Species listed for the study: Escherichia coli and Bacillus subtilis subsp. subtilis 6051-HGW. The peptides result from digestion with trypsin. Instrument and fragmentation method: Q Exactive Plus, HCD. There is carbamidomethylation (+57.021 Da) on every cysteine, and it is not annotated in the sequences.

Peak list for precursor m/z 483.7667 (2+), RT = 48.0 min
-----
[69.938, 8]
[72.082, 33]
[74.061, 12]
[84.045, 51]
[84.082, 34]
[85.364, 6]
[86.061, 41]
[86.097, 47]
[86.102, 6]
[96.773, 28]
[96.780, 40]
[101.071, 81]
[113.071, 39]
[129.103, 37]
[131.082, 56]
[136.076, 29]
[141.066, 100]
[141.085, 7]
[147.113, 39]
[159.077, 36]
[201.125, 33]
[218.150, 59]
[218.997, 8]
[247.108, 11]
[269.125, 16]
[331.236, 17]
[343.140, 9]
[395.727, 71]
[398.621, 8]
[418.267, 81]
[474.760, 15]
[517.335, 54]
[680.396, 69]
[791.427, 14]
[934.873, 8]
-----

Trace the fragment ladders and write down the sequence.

The precursor's neutral mass is 965.519 Da, given m/z 483.7667 and charge 2+.

y-ion series, C-terminus onward, starting at 19.018 (water plus a proton):
y1 147.113: +128.095 = K
y2 218.150: +71.037 = A
y3 331.236: +113.086 = L/I
y4 418.267: +87.031 = S
y5 517.335: +99.068 = V
y6 680.396: +163.061 = Y
MH+ - last y ion: 286.13 = an unassigned stretch

These singly charged ions give only part of the sequence: <286.13>YVSLAK. Read L as L or I.

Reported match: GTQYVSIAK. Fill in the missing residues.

The gap of 286.13 is GTQ, calculated 286.128.
Its calculated mass is 965.518 Da, and the precursor gives 965.519.

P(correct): 99%
Identified fragments:
72.082  imm(V)
74.061  imm(T)
84.045  imm(Q-NH3)
84.082  imm(K-NH3)
86.097  imm(L/I)
101.071  imm(Q)
129.103  y1-H2O
131.082  a2
136.076  imm(Y)
141.066  b2-H2O
147.113  y1
159.077  b2
201.125  y2-NH3
218.150  y2
269.125  b3-H2O
331.236  y3
395.727  y7-H2O(2+)
418.267  y4
474.760  precursor-H2O(2+)
517.335  y5
680.396  y6
791.427  y7-NH3